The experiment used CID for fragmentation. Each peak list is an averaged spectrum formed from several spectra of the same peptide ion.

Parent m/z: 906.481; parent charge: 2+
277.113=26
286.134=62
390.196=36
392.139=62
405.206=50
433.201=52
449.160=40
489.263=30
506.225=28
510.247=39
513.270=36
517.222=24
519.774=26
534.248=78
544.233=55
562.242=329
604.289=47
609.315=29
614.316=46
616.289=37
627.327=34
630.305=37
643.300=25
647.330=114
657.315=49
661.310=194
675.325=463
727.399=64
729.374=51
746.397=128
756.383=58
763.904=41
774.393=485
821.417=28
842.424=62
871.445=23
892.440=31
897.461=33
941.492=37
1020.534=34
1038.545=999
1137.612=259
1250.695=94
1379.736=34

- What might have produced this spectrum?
  GLDFEIVPVDLTTGAHK (firm, 99%)

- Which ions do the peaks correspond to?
  y10	1038.545
b7	774.393
b6	675.325
b5	562.242
y11	1137.612
a7	746.397
a6	647.330
y12	1250.695
a5	534.248
y7	727.399
b3	286.134
y8	842.424
internal DFE	392.139
b7-H2O	756.383
b5-H2O	544.233
b4	433.201
a4	405.206
b6-H2O	657.315
y6	614.316
y14++	763.904
y9	941.492
internal FEI	390.196
y5	513.270
y10-H2O	1020.534
internal PVDLTT	627.327
y13	1379.736
parent-H2O++	897.461
internal FEIV	489.263
y15++	821.417
internal FE	277.113
y10++	519.774
b8	871.445

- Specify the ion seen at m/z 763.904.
  The peak at m/z 763.904 comes from y14++, that is, the last 14 residues (FEIVPVDLTTGAHK), charge 2+.

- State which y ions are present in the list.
  y5, y6, y7, y8, y9, y10, y11, y12, y13, y14 and y15.

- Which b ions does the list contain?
  b3, b4, b5, b6, b7 and b8.

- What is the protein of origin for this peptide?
  Glutathione S-transferase 3 (GST3, P04907), residues 26 to 42.